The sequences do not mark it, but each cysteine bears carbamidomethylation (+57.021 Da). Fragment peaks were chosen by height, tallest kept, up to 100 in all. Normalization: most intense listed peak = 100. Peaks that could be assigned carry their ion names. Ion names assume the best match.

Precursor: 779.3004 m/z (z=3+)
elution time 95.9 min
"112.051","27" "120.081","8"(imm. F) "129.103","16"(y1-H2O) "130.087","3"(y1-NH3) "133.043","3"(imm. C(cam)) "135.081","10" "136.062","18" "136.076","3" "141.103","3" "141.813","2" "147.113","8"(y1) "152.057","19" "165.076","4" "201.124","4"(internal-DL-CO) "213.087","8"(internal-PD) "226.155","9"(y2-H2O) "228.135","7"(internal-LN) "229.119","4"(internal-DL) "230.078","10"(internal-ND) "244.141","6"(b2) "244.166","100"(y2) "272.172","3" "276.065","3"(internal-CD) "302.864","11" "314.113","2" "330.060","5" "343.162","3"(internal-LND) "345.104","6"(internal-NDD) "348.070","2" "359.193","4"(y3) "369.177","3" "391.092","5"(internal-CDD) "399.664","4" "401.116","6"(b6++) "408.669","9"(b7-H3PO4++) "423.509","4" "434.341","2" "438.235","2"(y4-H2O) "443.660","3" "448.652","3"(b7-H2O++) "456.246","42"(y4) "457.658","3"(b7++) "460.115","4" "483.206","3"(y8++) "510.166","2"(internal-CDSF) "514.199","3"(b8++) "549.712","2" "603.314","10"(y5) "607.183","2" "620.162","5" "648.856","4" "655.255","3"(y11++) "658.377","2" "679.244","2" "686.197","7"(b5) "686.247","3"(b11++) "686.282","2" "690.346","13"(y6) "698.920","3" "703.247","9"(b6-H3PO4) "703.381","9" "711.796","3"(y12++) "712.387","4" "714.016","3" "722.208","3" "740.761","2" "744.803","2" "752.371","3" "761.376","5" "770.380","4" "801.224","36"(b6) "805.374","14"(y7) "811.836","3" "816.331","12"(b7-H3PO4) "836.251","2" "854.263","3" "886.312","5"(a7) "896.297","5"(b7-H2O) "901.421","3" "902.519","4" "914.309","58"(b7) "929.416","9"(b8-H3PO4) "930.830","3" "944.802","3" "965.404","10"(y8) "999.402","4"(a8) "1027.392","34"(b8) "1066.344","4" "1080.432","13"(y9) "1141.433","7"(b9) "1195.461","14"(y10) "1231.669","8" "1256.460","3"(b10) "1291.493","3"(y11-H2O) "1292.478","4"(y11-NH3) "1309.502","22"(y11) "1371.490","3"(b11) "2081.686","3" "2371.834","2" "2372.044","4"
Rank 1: SRS(ph)CDDLLNDDCDSFPDPK, 0.98
Chemical formula: C90H139N26O41PS2; Matched intensity: 72%; Bond coverage: 15 of 18; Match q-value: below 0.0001; Protein match: Sorbin and SH3 domain-containing protein 2 (SORBS2, O94875)

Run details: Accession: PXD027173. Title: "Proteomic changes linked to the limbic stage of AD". The sample material stems from Homo sapiens. Cryostat sections lysed in SDS/DTT, alkylated, ethanol precipitated; lysines chemically acetylated with NAS-d3 for global/acetylome, or Fe(III)-IMAC phosphopeptide enrichment; tryptic digestion; nanoLC C18 on Q Exactive HF-X, top20 or top15 DDA. Recorded for this sample: material: brain tissue, entorhinal cortex; clinical group: Alzheimer's disease (Braak stage III-IV); extract: Fe(III)-IMAC phosphopeptide enrichment. Protease for the digest: trypsin. Fragmentation = HCD.